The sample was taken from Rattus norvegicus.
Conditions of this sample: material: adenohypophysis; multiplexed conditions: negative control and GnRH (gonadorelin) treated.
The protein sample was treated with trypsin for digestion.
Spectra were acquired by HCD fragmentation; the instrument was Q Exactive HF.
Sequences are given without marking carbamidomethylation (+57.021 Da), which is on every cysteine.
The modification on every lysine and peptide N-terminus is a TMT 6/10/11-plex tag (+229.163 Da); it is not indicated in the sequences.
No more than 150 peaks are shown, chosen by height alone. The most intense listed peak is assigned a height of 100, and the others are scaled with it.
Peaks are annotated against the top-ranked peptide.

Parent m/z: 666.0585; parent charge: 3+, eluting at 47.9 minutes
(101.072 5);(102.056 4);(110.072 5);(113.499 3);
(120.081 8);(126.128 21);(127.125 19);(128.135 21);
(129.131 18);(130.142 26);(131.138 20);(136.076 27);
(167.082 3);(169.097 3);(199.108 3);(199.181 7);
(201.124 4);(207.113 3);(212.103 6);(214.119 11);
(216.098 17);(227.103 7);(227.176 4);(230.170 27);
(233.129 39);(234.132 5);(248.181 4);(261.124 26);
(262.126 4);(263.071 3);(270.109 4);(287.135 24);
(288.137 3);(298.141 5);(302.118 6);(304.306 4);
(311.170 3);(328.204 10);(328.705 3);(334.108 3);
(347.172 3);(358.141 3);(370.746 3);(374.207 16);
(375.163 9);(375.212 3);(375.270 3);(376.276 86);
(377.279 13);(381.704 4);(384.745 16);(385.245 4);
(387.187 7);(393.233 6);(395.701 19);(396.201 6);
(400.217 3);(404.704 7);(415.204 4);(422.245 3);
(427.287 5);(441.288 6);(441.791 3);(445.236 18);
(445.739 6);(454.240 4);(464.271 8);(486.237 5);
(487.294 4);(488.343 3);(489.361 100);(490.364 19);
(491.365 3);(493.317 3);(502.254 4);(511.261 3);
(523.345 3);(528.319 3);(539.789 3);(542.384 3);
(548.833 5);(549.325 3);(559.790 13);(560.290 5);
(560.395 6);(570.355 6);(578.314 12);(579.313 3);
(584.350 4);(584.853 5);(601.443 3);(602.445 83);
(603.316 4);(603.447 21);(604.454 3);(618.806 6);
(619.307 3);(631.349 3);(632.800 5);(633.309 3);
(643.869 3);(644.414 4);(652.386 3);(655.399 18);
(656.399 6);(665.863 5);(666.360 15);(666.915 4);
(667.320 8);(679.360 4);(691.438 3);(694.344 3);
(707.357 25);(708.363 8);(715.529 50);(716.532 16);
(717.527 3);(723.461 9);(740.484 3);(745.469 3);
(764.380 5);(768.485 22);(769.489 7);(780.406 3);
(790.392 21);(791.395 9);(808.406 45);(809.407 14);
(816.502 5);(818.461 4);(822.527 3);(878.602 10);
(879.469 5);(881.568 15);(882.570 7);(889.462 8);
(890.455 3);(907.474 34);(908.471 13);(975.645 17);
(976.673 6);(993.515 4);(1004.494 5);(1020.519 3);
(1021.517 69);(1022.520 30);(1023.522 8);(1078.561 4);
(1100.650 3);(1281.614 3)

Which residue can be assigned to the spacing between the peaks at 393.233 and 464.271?
The gap comes to 71.038. The residue that fits is alanine (A), residue mass 71.037.

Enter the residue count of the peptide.
13 residues long.

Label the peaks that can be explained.
376.276 → y1 +K
489.361 → y2 +I
602.445 → y3 +I
715.529 → y4 +L
975.645 → y6 +PY
393.233 → b1 +Y
464.271 → b2 +A
578.314 → b3 +N
707.357 → b4 +E
808.406 → b5 +T
907.474 → b6 +V
1021.517 → b7 +N
790.392 → b5-18
889.462 → b6-18
1004.494 → b7-17
679.360 → a4
780.406 → a5
199.181 → int(LI-28)
201.124 → int(TV)
212.103 → int(NP)
214.119 → int(VN)
227.176 → int(LI)
233.129 → int(PY-28)
261.124 → int(PY)
311.170 → int(VNP)
374.207 → int(PYL)
487.294 → int(PYLI)
102.056 → imm E
136.076 → imm Y
230.170 → whole tag
126.128 → reporter ion
127.125 → reporter ion
128.135 → reporter ion
129.131 → reporter ion
130.142 → reporter ion
131.138 → reporter ion
234.132 → int(PY-28) 13C
262.126 → int(PY) 13C
375.212 → int(PYL) 13C
377.279 → y1 13C
490.364 → y2 13C
491.365 → y2 13C2
579.313 → b3 13C
603.447 → y3 13C
604.454 → y3 13C2
708.363 → b4 13C
716.532 → y4 13C
791.395 → b5-18 13C
809.407 → b5 13C
908.471 → b6 13C
1022.520 → b7 13C
1023.522 → b7 13C2

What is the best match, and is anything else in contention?
YANETVNPYLIIK (prob. 99%)

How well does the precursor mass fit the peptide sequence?
theoretical_mz=666.0555; error=+4.5 ppm.

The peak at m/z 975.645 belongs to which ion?
The signal at m/z 975.645 is annotated y6: the last 6 residues (PYLIIK), charge 1+.